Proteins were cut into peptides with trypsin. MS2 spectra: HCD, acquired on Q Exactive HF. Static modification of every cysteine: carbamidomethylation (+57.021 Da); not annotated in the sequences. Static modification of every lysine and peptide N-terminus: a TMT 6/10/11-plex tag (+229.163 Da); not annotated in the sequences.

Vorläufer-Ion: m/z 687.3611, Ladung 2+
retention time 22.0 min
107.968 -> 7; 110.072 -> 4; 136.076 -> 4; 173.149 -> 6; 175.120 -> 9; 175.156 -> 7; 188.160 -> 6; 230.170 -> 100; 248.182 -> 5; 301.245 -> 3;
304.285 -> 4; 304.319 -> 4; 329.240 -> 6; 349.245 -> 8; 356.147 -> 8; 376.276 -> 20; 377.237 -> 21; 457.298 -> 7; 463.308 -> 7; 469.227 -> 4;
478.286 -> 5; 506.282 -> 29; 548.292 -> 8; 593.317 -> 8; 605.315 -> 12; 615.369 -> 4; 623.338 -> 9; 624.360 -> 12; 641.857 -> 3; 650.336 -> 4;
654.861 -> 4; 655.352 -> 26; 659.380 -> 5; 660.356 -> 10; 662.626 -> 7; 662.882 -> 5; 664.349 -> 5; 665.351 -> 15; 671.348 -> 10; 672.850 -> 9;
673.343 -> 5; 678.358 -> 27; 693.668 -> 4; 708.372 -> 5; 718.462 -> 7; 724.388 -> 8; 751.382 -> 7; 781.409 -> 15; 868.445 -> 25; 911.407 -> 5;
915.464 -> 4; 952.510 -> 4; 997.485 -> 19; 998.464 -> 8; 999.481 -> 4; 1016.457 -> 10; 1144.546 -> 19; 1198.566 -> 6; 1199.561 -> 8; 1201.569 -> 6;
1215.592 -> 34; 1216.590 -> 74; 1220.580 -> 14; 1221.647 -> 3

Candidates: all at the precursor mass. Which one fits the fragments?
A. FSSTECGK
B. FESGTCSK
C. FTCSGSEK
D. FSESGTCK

Candidate B: FESGTCSK.

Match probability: 99%
Labelled peaks: 230.17 whole tag; 349.25 a1; 376.28 y1; 377.24 b1; 463.31 y2; 478.29 a2; 506.28 b2; 593.32 b3; 623.34 y3; 650.34 b4; 678.36 parent-H2O++; 724.39 y4; 751.38 b5; 781.41 y5; 868.45 y6; 911.41 b6; 997.49 y7